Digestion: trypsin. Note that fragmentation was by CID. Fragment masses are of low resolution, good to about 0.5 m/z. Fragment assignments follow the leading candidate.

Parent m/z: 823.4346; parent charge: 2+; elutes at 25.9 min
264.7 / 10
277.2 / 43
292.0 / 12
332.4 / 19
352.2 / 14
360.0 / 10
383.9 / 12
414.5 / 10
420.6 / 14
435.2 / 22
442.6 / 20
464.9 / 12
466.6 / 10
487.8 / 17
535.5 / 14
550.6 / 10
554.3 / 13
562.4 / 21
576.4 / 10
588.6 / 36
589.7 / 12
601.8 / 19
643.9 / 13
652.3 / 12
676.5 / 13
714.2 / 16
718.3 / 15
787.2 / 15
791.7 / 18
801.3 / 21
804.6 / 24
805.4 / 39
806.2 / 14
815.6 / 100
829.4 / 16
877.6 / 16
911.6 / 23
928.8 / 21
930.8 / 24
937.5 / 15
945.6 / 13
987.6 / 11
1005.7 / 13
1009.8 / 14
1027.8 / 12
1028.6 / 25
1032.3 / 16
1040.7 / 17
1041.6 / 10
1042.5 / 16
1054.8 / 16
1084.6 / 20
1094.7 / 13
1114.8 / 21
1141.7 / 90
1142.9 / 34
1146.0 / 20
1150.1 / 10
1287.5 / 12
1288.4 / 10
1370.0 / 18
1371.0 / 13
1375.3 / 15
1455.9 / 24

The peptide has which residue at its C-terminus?
Arginine, i.e. R.

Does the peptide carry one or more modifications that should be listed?
None to report.

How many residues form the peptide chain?
It contains 15 residues.

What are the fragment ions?
y7 = 815.6, y11 = 1141.7, b2 = 277.2, y5 = 588.6, y11+i = 1142.9, y8 = 930.8, b5 = 562.4, y10 = 1084.6, y13 = 1370.0, b10-H2O = 1040.7, y9-H2O = 1009.8, b9 = 945.6, y13+i = 1371.0, y9 = 1027.8, y5+i = 589.7

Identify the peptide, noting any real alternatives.
YLVEGGPDNLTQLAR [confident, 99%]

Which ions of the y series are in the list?
y5, y7, y8, y9, y10, y11 and y13.